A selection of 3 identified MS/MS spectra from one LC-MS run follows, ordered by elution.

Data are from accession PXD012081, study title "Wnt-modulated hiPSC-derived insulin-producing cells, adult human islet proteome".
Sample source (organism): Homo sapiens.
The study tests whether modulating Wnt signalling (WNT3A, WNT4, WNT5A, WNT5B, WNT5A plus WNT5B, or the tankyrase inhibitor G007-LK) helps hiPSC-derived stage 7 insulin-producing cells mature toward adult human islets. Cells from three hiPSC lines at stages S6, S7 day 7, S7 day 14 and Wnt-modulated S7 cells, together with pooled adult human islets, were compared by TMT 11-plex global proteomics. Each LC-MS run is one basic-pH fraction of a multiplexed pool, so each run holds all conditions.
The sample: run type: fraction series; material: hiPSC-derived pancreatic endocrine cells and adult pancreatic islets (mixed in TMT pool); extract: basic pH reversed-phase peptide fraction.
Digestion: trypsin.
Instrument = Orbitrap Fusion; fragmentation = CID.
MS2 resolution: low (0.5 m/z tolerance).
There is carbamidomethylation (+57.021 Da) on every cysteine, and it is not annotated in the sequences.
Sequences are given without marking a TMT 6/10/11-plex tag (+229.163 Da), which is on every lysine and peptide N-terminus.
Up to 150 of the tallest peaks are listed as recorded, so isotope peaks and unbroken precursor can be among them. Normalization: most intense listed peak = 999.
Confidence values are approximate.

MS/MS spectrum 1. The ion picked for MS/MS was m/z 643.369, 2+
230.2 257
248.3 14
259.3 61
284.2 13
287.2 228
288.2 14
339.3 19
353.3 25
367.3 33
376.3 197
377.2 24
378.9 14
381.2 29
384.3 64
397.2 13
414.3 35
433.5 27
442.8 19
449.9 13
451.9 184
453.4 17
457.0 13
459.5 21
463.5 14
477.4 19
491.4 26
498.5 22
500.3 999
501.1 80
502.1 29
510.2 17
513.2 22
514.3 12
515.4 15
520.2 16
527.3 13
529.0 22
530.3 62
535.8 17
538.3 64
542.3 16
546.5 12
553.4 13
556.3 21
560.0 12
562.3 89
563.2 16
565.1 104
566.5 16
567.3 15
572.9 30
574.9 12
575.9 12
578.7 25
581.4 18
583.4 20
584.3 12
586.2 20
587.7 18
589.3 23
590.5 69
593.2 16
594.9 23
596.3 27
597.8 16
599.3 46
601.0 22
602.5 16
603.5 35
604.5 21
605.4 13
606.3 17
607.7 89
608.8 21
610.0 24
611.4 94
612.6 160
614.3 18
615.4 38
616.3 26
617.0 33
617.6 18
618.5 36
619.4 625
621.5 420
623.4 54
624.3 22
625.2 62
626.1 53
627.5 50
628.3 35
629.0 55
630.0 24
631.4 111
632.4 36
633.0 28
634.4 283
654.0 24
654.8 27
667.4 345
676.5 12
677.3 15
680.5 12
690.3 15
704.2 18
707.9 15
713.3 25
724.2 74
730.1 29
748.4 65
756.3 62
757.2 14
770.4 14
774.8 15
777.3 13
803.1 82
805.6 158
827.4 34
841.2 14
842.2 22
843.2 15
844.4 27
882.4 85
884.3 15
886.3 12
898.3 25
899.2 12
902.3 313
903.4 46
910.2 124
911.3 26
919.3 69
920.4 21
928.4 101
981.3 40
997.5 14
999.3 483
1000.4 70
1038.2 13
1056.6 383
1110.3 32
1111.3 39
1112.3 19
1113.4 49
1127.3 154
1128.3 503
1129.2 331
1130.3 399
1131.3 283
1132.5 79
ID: GPPGEGWK, 99%
Assigned peaks:
259.3 → a1+
287.2 → b1+
376.3 → y1+
377.2 → y1+ isotope
384.3 → b2+
451.9 → y6++
500.3 → y7++
538.3 → b4+
562.3 → y2+
563.2 → y2+ isotope
619.4 → y3+
634.4 → prec-H2O++
667.4 → b5+
724.2 → b6+
748.4 → y4+
805.6 → y5+
882.4 → a7+
902.3 → y6+
903.4 → y6+ isotope
999.3 → y7+
1000.4 → y7+ isotope

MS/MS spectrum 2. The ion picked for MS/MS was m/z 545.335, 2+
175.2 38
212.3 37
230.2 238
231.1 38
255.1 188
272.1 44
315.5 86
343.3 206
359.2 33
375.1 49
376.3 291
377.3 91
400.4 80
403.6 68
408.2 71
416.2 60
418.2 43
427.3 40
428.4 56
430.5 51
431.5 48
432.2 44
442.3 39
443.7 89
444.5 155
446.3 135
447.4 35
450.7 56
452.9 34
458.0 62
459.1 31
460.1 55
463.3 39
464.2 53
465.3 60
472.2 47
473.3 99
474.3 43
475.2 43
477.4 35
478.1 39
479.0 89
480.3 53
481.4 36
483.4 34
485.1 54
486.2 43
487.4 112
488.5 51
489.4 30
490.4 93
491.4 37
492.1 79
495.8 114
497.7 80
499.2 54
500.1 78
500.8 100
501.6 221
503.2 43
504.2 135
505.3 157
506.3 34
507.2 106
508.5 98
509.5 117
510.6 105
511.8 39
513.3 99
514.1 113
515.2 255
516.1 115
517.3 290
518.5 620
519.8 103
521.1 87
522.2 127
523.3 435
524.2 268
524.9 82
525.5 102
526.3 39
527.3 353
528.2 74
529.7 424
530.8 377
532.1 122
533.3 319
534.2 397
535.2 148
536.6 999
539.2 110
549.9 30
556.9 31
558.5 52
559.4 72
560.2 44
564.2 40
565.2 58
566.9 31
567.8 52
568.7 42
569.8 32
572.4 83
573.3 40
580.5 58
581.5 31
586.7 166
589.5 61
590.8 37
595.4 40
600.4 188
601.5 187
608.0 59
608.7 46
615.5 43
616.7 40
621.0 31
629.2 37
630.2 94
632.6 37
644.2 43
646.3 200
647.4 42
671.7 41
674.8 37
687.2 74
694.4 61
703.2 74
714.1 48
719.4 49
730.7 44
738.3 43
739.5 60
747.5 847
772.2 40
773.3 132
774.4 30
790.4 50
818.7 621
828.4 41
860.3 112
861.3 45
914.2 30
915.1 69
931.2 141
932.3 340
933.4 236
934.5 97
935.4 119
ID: LTGVFAPR, 85%; alternatively something unlisted, 15%
Assigned peaks:
175.2 → y1+
272.1 → y2+
343.3 → y3+ or b1+
444.5 → b2+
473.3 → a3+ or y4-NH3+
483.4 → b3-H2O+
490.4 → y4+
491.4 → y4+ isotope
501.6 → b3+
536.6 → prec-H2O++
572.4 → y5-NH3+ or a4+
589.5 → y5+
600.4 → b4+
646.3 → y6+
647.4 → y6+ isotope
747.5 → y7+ or b5+
818.7 → b6+

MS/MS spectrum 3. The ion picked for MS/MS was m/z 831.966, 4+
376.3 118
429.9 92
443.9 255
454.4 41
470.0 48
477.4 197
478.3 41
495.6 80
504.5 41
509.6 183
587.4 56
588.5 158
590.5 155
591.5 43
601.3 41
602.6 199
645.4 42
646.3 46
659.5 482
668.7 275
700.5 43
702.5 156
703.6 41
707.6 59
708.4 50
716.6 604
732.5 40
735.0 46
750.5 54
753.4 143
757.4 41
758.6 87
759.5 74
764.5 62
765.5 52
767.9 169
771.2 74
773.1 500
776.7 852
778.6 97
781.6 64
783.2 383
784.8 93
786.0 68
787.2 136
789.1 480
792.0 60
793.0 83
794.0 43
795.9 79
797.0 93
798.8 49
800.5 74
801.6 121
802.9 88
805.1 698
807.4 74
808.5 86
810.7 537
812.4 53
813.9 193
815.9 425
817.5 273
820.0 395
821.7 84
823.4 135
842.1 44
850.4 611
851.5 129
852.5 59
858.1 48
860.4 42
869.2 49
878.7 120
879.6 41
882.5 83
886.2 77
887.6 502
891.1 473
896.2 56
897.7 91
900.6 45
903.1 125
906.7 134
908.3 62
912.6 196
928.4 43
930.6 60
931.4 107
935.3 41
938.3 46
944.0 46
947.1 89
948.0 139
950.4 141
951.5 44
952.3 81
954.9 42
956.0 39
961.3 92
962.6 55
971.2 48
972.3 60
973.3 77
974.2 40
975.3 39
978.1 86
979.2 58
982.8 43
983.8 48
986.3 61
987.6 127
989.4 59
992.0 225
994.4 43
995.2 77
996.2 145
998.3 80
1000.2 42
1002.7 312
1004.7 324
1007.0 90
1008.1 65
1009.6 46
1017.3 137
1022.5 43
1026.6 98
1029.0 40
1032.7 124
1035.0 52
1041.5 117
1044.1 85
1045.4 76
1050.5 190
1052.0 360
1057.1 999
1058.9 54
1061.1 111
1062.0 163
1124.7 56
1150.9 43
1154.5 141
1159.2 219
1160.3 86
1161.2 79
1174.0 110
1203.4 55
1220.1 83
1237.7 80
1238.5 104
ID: KLGEMWNNLNDSEKQPYITK, 99%
Assigned peaks:
376.3 → y1+
443.9 → b4++
477.4 → y2+
478.3 → y2+ isotope
587.4 → b1+
590.5 → y3+
591.5 → y3+ isotope
602.6 → b6++
659.5 → b7++
700.5 → b2+
716.6 → b8++
753.4 → y4+
773.1 → b9++
776.7 → y9++
783.2 → b14+++
850.4 → y5+
851.5 → y5+ isotope
887.6 → b11++
891.1 → y11++
1004.7 → y13++
1062.0 → y14++
1154.5 → y15++
1220.1 → y16++
1238.5 → b15++